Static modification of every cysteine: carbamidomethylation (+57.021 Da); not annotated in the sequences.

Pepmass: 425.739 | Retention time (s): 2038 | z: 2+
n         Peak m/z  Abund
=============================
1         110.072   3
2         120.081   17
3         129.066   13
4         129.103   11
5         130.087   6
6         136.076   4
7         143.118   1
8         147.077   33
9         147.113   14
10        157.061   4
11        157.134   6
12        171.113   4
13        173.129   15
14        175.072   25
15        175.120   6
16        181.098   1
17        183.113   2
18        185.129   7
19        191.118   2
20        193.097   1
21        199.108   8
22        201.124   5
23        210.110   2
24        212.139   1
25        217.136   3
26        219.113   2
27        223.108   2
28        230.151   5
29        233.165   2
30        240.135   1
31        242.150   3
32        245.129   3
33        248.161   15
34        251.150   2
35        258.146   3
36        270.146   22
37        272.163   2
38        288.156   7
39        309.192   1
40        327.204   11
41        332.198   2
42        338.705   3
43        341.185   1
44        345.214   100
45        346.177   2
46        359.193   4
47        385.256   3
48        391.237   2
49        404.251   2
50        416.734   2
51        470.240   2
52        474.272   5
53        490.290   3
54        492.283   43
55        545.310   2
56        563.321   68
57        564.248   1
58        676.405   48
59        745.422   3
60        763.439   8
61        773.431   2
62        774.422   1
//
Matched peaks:
- y1 +K, 147.113
- y2 +T, 248.161
- y3 +P, 345.214
- y4 +F, 492.283
- y5 +A, 563.321
- y6 +L, 676.405
- y6^2, 338.705
- y7 +S, 763.439
- b2 +SS, 175.072
- b3 +L, 288.156
- b4 +A, 359.193
- y1-18, 129.103
- y1-17, 130.087
- y2-18, 230.151
- y3-18, 327.204
- y4-18, 474.272
- y5-18, 545.310
- y7-18, 745.422
- b2-18, 157.061
- b3-18, 270.146
- b4-18, 341.185
- a2, 147.077
- precursor-18^2, 416.734
- internal LA-28, 157.134
- internal PT-28, 171.113
- internal SL-28, 173.129
- internal PT-18, 181.098
- internal SL-18, 183.113
- internal LA, 185.129
- internal AF-28, 191.118
- internal PT, 199.108
- internal SL, 201.124
- internal FP-28, 217.136
- internal AF, 219.113
- internal FP, 245.129
- internal SLA, 272.163
- internal LAF, 332.198
- internal FPT, 346.177
- immonium F, 120.081
Best candidate: SSLAFPTK
Estimated confidence: 0.99
Elemental formula: C39H63N9O12 | Monoisotopic mass: 849.4596 Da | Intensity explained: 89% | Protein match: Carbohydrate sulfotransferase 12 (CHST12, Q9NRB3) | Protein positions: 135-142

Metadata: In terms of species, the sample is from Homo sapiens. Method used for fragmentation: HCD.